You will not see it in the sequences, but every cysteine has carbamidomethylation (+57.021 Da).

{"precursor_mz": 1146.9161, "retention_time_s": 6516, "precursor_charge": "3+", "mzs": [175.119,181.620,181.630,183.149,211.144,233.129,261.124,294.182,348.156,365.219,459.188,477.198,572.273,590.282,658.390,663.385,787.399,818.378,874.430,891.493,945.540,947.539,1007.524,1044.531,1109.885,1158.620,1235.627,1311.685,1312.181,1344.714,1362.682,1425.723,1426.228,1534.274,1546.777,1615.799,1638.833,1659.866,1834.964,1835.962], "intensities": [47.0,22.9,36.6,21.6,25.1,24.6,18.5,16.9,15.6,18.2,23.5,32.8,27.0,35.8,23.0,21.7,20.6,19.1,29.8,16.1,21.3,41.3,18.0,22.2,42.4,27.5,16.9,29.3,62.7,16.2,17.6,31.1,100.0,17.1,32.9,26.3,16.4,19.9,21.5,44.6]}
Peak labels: 294.18 is y2, 365.22 is y3, 663.39 is y6, 891.49 is y8, 1362.68 is y12, 1638.83 is y14, 1834.96 is y16, 211.14 is b2, 590.28 is b5, 818.38 is b7, 572.27 is b5-H2O, 183.15 is a2, 348.16 is internal-PYS, 477.20 is internal-PYSE, 1835.96 is y16+i
Candidate: IPYSEPMPVGFEEKPVYIQDLDEVGQLAFK (0.90)
PTMs: none | Calculated mass: 3437.7105 Da | Bonds covered: 10 of 29

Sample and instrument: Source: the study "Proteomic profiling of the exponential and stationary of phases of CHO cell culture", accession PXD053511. The sample was prepared from Cricetulus griseus. Conditions of this sample: strain: CHO-K1GS (non-antibody producing); material: cell pellet; medium: CD FortiCHO with 4 mM L-glutamine; treatment: cycloheximide before harvest; dose: 100 µg/ml for 5 min; time: 96 h (exponential phase). Digestion enzyme: trypsin. The measurements used Orbitrap Eclipse as the mass spectrometer and HCD for fragmentation.